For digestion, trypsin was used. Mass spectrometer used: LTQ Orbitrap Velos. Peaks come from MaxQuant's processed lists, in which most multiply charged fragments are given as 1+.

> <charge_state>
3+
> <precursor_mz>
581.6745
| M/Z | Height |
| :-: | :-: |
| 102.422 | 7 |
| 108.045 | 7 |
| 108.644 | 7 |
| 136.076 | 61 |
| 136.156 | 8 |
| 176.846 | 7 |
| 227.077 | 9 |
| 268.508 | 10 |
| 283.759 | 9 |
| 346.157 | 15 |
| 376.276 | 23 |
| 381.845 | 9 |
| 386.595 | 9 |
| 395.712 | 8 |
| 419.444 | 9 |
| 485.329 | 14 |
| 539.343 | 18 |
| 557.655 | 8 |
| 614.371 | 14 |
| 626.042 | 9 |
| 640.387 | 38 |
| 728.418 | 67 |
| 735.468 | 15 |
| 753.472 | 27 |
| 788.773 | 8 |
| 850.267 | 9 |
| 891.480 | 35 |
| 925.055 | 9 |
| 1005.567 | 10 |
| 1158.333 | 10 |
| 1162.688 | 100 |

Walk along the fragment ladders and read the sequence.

For precursor m/z 581.6745 and charge 3+: neutral mass 1742.002 Da.

y ions: C-terminus first, starting mass water plus a proton (19.018):
y1 376.276: +357.258 = K(+229.16)
y2 539.343: +163.067 = Y
y3 640.387: +101.044 = T
y4 753.472: +113.085 = L/I
The gap from the last y ion to the whole peptide (MH+) is 989.54, which corresponds to an open gap

b ions: N-terminus first, starting mass one proton (1.007):
b ion 485.329: +484.322 = a gap that could be R + V, after taking off the terminal +229.16
b ion 614.371: +129.042 = E
b ion 728.418: +114.047 = N
b ion 891.480: +163.062 = Y

The complement of y 753.472 lies 99.06 from b 891.480: V

Combined: [484.322 Da]ENYVLTYK[TMT6plex]. These steps give only the mass of each gap. L stands for leucine or isoleucine, which have the same mass.

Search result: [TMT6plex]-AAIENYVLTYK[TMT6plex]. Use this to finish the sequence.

The gap of 484.322 is [TMT6plex]-AAI, calculated 484.321.
Whole peptide: calculated 1742.002 Da, measured 1742.002.

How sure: confident, 99%
Peak annotations: y1 at 376.28, y2 at 539.34, y3 at 640.39, y4 at 753.47, b3 at 485.33, b4 at 614.37, b5 at 728.42, b6 at 891.48, y4-H2O at 735.47, immonium Y at 136.08